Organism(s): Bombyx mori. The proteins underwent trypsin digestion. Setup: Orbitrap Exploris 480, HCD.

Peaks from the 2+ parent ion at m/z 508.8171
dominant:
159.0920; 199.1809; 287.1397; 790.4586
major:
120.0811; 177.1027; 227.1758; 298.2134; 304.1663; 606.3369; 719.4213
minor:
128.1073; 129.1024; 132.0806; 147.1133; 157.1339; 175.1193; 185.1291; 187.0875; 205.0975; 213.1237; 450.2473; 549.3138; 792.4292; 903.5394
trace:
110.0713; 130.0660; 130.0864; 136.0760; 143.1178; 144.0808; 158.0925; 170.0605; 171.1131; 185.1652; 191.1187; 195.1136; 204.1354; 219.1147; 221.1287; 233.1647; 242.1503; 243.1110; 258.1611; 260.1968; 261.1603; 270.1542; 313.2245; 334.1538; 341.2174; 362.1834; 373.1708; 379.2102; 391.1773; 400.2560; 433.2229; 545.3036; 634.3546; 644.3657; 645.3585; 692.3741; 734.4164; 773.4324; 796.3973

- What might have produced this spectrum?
  LIALGVAGFR, secure, 99%

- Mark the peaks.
  120.0811 = Imm-F, 143.1178 = int. LG-CO, 157.1339 = int. IA-CO, 158.0925 = y1-NH3, 171.1131 = int. LG, 175.1193 = y1, 177.1027 = int. GF-CO, 185.1291 = int. IA, 199.1809 = a2, 205.0975 = int. GF, 227.1758 = b2, 242.1503 = int. ALG, 298.2134 = b3, 341.2174 = int. ALGV, 362.1834 = y3-NH3, 379.2102 = y3, 433.2229 = y4-NH3, 450.2473 = y4, 549.3138 = y5, 606.3369 = y6, 719.4213 = y7, 773.4324 = y8-NH3, 790.4586 = y8, 903.5394 = y9

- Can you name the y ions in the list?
  y1, y3, y4, y5, y6, y7, y8 and y9.

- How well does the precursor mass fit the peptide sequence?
  Calculation gives m/z 508.8162, hence an error of +1.8 ppm.